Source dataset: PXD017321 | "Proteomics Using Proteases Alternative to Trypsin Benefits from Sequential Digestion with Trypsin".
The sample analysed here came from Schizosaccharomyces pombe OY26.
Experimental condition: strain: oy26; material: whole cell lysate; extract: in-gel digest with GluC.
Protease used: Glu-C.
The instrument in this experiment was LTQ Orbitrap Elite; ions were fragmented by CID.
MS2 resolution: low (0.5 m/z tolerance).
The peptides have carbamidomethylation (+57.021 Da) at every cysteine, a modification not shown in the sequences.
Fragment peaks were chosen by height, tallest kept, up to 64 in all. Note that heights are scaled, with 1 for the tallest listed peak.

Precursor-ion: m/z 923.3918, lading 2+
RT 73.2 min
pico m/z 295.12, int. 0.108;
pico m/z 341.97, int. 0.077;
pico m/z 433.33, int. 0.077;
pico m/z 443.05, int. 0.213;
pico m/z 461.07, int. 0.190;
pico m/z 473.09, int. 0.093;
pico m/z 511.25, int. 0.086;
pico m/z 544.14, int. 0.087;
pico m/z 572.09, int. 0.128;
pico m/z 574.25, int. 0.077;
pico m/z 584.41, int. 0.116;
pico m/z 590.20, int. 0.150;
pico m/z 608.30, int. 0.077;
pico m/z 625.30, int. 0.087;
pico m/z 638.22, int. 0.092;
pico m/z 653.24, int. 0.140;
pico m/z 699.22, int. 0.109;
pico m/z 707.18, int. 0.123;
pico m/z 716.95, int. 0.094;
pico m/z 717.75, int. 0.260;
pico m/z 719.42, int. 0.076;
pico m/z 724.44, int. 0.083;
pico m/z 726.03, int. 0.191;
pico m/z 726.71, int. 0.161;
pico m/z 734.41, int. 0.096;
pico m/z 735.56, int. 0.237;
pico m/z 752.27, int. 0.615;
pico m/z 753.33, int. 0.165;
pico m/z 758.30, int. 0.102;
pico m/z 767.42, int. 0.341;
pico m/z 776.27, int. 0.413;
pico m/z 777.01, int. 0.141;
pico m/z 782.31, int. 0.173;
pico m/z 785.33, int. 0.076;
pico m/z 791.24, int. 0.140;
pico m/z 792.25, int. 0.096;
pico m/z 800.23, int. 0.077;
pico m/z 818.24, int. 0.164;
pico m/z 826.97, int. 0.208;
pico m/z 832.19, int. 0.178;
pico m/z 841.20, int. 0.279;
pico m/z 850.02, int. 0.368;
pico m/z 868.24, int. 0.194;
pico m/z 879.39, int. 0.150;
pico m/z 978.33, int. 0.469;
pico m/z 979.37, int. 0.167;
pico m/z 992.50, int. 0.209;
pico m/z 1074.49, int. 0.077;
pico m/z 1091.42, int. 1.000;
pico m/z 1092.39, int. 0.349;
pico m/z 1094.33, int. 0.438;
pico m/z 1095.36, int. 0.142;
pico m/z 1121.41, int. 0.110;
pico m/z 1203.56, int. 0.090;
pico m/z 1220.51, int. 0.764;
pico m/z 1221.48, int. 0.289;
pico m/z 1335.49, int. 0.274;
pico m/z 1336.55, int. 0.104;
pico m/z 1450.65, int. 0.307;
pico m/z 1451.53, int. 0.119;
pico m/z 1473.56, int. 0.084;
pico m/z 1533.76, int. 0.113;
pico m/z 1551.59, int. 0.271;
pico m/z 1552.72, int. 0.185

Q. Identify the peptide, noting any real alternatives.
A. VSADQHNPELEDDTFE 0.99

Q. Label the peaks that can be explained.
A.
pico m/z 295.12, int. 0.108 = y2;
pico m/z 341.97, int. 0.077 = unknown;
pico m/z 433.33, int. 0.077 = unknown;
pico m/z 443.05, int. 0.213 = unknown;
pico m/z 461.07, int. 0.190 = unknown;
pico m/z 473.09, int. 0.093 = a5;
pico m/z 511.25, int. 0.086 = y4;
pico m/z 544.14, int. 0.087 = unknown;
pico m/z 572.09, int. 0.128 = unknown;
pico m/z 574.25, int. 0.077 = unknown;
pico m/z 584.41, int. 0.116 = unknown;
pico m/z 590.20, int. 0.150 = unknown;
pico m/z 608.30, int. 0.077 = y5-H2O;
pico m/z 625.30, int. 0.087 = unknown;
pico m/z 638.22, int. 0.092 = b6;
pico m/z 653.24, int. 0.140 = unknown;
pico m/z 699.22, int. 0.109 = unknown;
pico m/z 707.18, int. 0.123 = unknown;
pico m/z 716.95, int. 0.094 = unknown;
pico m/z 717.75, int. 0.260 = unknown;
pico m/z 719.42, int. 0.076 = unknown;
pico m/z 724.44, int. 0.083 = unknown;
pico m/z 726.03, int. 0.191 = unknown;
pico m/z 726.71, int. 0.161 = unknown;
pico m/z 734.41, int. 0.096 = unknown;
pico m/z 735.56, int. 0.237 = unknown;
pico m/z 752.27, int. 0.615 = b7;
pico m/z 753.33, int. 0.165 = b7+i;
pico m/z 758.30, int. 0.102 = unknown;
pico m/z 767.42, int. 0.341 = b14-H2O^2;
pico m/z 776.27, int. 0.413 = b14^2;
pico m/z 777.01, int. 0.141 = unknown;
pico m/z 782.31, int. 0.173 = unknown;
pico m/z 785.33, int. 0.076 = unknown;
pico m/z 791.24, int. 0.140 = unknown;
pico m/z 792.25, int. 0.096 = unknown;
pico m/z 800.23, int. 0.077 = unknown;
pico m/z 818.24, int. 0.164 = unknown;
pico m/z 826.97, int. 0.208 = unknown;
pico m/z 832.19, int. 0.178 = b8-NH3;
pico m/z 841.20, int. 0.279 = unknown;
pico m/z 850.02, int. 0.368 = b15^2;
pico m/z 868.24, int. 0.194 = y7;
pico m/z 879.39, int. 0.150 = unknown;
pico m/z 978.33, int. 0.469 = b9;
pico m/z 979.37, int. 0.167 = b9+i;
pico m/z 992.50, int. 0.209 = unknown;
pico m/z 1074.49, int. 0.077 = b10-NH3;
pico m/z 1091.42, int. 1.000 = b10;
pico m/z 1092.39, int. 0.349 = b10+i;
pico m/z 1094.33, int. 0.438 = y9;
pico m/z 1095.36, int. 0.142 = y9+i;
pico m/z 1121.41, int. 0.110 = unknown;
pico m/z 1203.56, int. 0.090 = unknown;
pico m/z 1220.51, int. 0.764 = b11;
pico m/z 1221.48, int. 0.289 = b11+i;
pico m/z 1335.49, int. 0.274 = b12;
pico m/z 1336.55, int. 0.104 = b12+i;
pico m/z 1450.65, int. 0.307 = b13;
pico m/z 1451.53, int. 0.119 = b13+i;
pico m/z 1473.56, int. 0.084 = y12;
pico m/z 1533.76, int. 0.113 = unknown;
pico m/z 1551.59, int. 0.271 = b14;
pico m/z 1552.72, int. 0.185 = b14+i

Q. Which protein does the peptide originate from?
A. Rho GDP-dissociation inhibitor (SPAC6F12.06, O14224), residues 7 to 22.

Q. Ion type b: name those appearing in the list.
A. b6, b7, b9, b10, b11, b12, b13, b14 and b15.

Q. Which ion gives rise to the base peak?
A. Assignment for m/z 1091.42: b10, i.e. the first 10 residues (VSADQHNPEL), charge 1+.

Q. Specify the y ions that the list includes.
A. y2, y4, y7, y9 and y12.